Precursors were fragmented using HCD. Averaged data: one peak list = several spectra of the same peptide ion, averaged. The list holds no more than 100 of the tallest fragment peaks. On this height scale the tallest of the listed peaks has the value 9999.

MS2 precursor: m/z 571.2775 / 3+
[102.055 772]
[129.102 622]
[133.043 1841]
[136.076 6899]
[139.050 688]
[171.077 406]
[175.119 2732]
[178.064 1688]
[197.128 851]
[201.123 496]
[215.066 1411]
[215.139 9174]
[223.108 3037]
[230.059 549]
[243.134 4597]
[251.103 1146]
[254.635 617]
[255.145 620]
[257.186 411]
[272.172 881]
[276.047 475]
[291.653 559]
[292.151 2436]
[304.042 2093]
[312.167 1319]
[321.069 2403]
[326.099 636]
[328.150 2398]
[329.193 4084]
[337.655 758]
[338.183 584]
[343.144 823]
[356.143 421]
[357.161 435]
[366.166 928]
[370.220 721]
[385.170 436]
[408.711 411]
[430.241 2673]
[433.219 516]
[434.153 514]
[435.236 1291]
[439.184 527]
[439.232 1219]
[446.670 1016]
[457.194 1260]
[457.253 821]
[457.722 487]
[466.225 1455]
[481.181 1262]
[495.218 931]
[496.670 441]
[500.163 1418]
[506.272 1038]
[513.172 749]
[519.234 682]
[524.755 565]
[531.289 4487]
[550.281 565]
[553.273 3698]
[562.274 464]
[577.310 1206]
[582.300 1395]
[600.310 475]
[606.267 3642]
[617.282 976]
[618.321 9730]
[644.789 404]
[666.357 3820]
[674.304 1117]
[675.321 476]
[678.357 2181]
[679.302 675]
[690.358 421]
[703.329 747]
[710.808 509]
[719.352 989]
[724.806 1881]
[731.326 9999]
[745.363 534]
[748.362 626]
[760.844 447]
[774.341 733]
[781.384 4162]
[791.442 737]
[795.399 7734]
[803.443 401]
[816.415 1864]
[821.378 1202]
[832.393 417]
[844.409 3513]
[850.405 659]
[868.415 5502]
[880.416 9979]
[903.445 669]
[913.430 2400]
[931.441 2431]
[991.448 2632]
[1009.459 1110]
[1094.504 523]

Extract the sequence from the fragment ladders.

Precursor neutral mass is 1710.811 Da (m/z 571.2775, charge state 3+).

y series, reading in from the C-terminus, initial value water plus a proton (19.018):
y1 175.119: +156.101 = R
y3 329.193: +154.074 = possibly G + P (order not shown)
y4 430.241: +101.048 = T
y5 531.289: +101.048 = T
y6 618.321: +87.032 = S
y7 781.384: +163.063 = Y
y8 868.415: +87.031 = S
Whole peptide (MH+) minus the last y ion: 843.40 = a gap (residues unknown)

The b series goes from the N-terminus, and its starting value is a proton (1.007):
b? 370.220: +369.213 = a gap (residues unknown)
b? 457.253: +87.033 = S
b? 617.282: +160.029 = possibly C + G (order not shown)
b? 674.304: +57.022 = G
b? 731.326: +57.022 = G
b? 844.409: +113.083 = L/I
b? 931.441: +87.032 = S
b? 1094.504: +163.063 = Y

Result: [369.213 Da]S[160.029 Da]GGLSYSTT[154.074 Da]R, incomplete where a mass is shown. Leu and Ile weigh the same, so both are written L.

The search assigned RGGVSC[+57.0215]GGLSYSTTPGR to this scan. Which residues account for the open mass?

369.213 = RGGV (calculated 369.212)
160.029 = C[+57.0215] (calculated 160.031)
154.074 = PG (calculated 154.074)
Calculated mass 1710.811 Da; observed 1710.811 Da.

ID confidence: 99%
Ions assigned: 133.043 (imm. C(cam)) | 175.119 (y1) | 312.167 (y3-NH3) | 329.193 (y3) | 337.655 (b7 2+) | 357.161 (b8-H2O 2+) | 366.166 (b8 2+) | 370.220 (b4) | 430.241 (y4) | 439.184 (int. SYST) | 457.253 (b5) | 466.225 (b10 2+) | 531.289 (y5) | 600.310 (y6-H2O) | 617.282 (b6) | 618.321 (y6) | 674.304 (b7) | 703.329 (a8) | 731.326 (b8) | 760.844 (b16-NH3 2+) | 781.384 (y7) | 816.415 (a9) | 844.409 (b9) | 850.405 (y8-H2O) | 868.415 (y8) | 903.445 (a10) | 913.430 (b10-H2O) | 931.441 (b10) | 1094.504 (b11)